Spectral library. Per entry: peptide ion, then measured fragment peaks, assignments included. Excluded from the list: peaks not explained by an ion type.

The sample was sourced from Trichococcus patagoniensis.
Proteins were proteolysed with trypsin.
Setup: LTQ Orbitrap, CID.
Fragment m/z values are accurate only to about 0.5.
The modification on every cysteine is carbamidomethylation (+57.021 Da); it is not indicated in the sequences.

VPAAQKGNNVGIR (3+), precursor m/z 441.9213
196.8|2 b2
345.1|2 y3
409.1|100 y12 3+
490.0|2 b10 2+
528.9|9 y10 2+
564.6|46 y11 2+
612.9|17 y12 2+
729.1|2 y7
Confidence: firm, 99%